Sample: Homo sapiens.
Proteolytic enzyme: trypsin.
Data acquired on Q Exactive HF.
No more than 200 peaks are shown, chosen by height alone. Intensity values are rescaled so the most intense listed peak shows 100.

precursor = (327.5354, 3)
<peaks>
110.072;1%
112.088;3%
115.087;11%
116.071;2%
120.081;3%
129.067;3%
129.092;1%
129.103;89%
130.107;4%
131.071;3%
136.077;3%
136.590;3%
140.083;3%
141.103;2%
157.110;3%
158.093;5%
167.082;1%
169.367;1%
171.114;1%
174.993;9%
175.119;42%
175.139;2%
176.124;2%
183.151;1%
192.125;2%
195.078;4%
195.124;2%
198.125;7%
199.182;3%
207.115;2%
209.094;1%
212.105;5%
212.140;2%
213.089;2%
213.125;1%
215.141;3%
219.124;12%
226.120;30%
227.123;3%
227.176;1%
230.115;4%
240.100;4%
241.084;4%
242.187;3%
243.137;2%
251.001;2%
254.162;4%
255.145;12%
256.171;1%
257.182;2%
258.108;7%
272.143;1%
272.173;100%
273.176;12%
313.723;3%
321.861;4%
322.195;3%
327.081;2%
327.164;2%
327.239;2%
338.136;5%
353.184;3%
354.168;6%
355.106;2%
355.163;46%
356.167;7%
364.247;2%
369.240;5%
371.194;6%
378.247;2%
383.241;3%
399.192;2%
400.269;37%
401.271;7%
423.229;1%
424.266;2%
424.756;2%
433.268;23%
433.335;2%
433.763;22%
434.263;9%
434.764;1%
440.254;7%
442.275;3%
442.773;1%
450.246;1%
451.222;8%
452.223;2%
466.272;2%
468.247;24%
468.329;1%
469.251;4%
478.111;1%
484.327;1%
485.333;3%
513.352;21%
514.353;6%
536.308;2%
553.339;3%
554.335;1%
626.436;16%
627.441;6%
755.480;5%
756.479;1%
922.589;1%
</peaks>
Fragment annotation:
mz,ion
112.088,imm. R-NH3
136.590,y_2 2+
157.110,y_1-H2O
158.093,y_1-NH3
175.119,y_1
176.124,y_1 isotope
192.125,y_3-NH3 2+
198.125,a_2
199.182,LL-CO internal
209.094,b_2-NH3
215.141,EL-CO internal
226.120,b_2
227.123,b_2 isotope
227.176,LL internal
230.115,QE-CO internal
240.100,QE-H2O internal
242.187,LK internal
243.137,EL internal
254.162,y_2-H2O
255.145,y_2-NH3
257.182,y_4 2+
258.108,QE internal
272.173,y_2
273.176,y_2 isotope
313.723,y_5 2+
321.861,precursor-NH3 3+
322.195,precursor-NH3 3+ isotope
338.136,b_3-NH3
353.184,QEL-H2O internal
355.163,b_3
356.167,b_3 isotope
369.240,y_6-H2O 2+
371.194,QEL internal
378.247,y_6 2+
383.241,y_3-NH3
400.269,y_3
401.271,y_3 isotope
433.268,y_7-H2O 2+
433.763,y_7-NH3 2+
434.263,y_7-NH3 2+ isotope
434.764,y_7-NH3 2+ 2nd isotope
440.254,a_4
442.275,y_7 2+
442.773,y_7 2+ isotope
451.222,b_4-NH3
452.223,b_4-NH3 isotope
468.247,b_4
469.251,b_4 isotope
513.352,y_4
514.353,y_4 isotope
626.436,y_5
627.441,y_5 isotope
755.480,y_6
756.479,y_6 isotope
Peptide candidates:
  PQELLKPR | 99%
PTMs: none | Molecular formula: C44H77N13O12 | Monoisotopic mass: 979.5815 Da | Precursor error: +3.0 ppm | Intensity explained: 72% | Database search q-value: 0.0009 | Protein match: Laminin subunit alpha-3 (LAMA3, Q16787) | Specificity: one end was not made by the enzyme